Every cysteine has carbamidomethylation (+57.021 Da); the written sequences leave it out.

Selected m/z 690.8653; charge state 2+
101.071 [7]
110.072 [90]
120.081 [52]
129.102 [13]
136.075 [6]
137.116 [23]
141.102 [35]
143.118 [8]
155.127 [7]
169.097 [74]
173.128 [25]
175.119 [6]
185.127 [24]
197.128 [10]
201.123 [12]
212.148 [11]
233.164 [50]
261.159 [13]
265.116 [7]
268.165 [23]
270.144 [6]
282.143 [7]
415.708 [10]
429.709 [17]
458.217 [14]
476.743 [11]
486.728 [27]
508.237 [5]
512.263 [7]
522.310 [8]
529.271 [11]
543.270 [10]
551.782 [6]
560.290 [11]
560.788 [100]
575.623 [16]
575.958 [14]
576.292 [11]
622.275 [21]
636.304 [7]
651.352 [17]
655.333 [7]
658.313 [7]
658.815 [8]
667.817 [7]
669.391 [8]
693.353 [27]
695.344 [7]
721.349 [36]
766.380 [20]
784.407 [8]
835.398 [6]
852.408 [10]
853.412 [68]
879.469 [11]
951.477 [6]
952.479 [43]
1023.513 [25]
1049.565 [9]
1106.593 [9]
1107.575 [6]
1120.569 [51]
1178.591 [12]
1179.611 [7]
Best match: FLPAVSDENSK[+8.0142]R[+10.0083]
Conf.: 0.99
Could also be: nothing close
Mods: a heavy SILAC label on K11 and a heavy SILAC label on R12
Calculated monoisotopic mass: 1379.7164 Da
Mass error: -0.3 ppm
Matched intensity: 52%
Bond coverage: 8 of 11
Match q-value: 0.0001
Source protein: 28S rRNA (cytosine(4447)-C(5))-methyltransferase (NOP2, P46087)
Measured neutral mass: 1379.716 Da
Order not shown by the fragments: F1-L2, N9-K11
What each peak is: imm(F) at 120.081; int(PA-CO) at 141.102; int(PA) at 169.097; y1+ at 185.127; a2+ at 233.164; b2+ at 261.159; int(PAV) at 268.165; y8++ at 476.743; y9++ at 512.263; y4+ at 522.310; y10-H2O++ at 551.782; y10++ at 560.788; y5+ at 651.352; y6+ at 766.380; y7-H2O+ at 835.398; y7+ at 853.412; y8+ at 952.479; y9+ at 1023.513; y10+ at 1120.569; b11-H2O+ at 1178.591

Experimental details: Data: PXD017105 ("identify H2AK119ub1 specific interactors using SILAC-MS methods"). The origin of the sample is Homo sapiens. Conditions of this sample: strain: HEK293T; material: nuclear extract pull-down; extract: mononucleosome pull-down, in-gel digest; bait: H2AK119ub1 mononucleosome and unmodified H2A mononucleosome mixed. Digest: trypsin. The instrument was Q Exactive, and the fragmentation method was HCD.